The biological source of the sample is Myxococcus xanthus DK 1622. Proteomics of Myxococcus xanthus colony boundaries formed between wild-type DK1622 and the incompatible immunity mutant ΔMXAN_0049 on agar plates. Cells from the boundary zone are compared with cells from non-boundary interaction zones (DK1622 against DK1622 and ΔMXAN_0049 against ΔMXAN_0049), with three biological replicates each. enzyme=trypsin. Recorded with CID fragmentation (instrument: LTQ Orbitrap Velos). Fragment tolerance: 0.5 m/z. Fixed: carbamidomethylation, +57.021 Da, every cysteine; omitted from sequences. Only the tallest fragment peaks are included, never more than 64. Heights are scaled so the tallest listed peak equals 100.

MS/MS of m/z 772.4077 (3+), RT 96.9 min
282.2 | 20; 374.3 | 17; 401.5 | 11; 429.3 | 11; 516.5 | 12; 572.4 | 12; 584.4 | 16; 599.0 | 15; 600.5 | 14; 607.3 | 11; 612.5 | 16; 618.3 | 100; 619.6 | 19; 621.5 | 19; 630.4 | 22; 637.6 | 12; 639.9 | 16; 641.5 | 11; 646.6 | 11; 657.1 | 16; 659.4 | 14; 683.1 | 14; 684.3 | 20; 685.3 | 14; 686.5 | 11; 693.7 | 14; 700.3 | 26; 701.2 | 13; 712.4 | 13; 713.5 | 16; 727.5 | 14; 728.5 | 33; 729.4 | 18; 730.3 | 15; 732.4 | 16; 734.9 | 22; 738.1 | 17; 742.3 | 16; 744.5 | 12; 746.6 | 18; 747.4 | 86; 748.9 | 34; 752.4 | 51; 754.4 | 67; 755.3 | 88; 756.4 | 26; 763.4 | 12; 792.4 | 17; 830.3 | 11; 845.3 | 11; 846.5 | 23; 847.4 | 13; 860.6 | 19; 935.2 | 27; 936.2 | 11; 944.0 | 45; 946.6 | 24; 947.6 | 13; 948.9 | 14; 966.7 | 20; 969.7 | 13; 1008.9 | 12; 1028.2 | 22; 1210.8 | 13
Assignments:
374.3: y3+
618.3: y5+
747.4: y6+
846.5: y7+
639.9: y11++
944.0: y17++
429.3: b4+
752.4: b7+
1028.2: b19++
282.2: b3-H2O+
847.4: y7+ 13C
Match: EAVEPLITLATDDTVEPFLNK
P(correct): 0.99
Other candidates: none
Monoisotopic mass: 2314.1944 Da
Bond coverage: 8 of 20
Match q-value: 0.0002
Protein: PBS lyase HEAT-like repeat protein (MXAN_1397, Q1DCG9)
Location: 158-178
Taxon: Myxococcus xanthus
Order taken from the database: E1-E4, P5-I7, T8-A10, T11-T14, P17-F18, N20-K21